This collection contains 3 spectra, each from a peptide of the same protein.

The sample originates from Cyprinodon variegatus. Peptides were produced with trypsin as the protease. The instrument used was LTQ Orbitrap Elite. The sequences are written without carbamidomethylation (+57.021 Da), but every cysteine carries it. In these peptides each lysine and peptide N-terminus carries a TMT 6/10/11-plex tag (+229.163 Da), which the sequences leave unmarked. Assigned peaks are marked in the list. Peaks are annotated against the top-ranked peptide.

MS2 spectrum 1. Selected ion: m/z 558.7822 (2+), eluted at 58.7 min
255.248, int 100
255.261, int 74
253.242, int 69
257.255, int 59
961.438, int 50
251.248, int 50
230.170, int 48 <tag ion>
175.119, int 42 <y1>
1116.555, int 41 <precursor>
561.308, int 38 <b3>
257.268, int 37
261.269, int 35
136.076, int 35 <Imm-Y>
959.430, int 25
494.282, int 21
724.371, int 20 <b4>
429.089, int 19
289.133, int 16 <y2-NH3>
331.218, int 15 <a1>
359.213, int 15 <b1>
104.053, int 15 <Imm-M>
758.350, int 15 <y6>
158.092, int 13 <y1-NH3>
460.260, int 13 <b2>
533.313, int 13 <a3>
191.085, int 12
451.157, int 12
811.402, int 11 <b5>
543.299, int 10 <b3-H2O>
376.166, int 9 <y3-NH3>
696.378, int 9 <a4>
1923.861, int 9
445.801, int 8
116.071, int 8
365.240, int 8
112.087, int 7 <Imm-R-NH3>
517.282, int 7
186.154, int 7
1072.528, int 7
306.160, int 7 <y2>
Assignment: Q[+0.9840]TTYSMR
How sure: confident, 99%

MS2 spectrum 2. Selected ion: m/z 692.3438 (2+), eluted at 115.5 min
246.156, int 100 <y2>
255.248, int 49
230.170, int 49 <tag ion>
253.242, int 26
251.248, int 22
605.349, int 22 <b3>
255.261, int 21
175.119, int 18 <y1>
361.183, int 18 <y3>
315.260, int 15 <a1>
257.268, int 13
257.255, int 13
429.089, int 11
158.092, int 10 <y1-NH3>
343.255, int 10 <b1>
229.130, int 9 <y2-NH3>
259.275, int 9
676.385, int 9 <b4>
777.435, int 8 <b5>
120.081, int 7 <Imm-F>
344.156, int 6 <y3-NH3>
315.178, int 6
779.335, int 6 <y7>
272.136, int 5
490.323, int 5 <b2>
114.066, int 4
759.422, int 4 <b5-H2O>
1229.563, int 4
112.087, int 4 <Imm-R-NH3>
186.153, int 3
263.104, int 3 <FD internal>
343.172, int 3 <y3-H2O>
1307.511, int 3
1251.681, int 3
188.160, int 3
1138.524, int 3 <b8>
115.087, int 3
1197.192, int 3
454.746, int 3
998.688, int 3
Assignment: IFDATMDN[+0.9840]AR
How sure: confident, 99%

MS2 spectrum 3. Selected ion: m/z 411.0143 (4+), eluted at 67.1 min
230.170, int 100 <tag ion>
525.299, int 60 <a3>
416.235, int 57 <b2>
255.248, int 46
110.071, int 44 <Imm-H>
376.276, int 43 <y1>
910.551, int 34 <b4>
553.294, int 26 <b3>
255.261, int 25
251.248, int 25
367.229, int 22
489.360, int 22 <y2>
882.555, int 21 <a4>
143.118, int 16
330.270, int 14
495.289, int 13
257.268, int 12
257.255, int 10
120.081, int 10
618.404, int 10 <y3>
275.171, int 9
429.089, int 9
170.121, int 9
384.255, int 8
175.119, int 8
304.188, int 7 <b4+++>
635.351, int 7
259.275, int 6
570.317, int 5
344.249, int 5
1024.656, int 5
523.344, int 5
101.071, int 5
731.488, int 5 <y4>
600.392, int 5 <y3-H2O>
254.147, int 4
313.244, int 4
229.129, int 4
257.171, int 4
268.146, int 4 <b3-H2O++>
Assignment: AN[+0.9840]HKLEIK
How sure: confident, 98%

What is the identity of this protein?
Keratin 18a, tandem duplicate 1 (A0A3Q2DAG1).

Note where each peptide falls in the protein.
QTTYSMR (6-12), ANHKLEIK (110-117), IFDATMDNAR (146-155).

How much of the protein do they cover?
25 of the 434 residues, or 6%.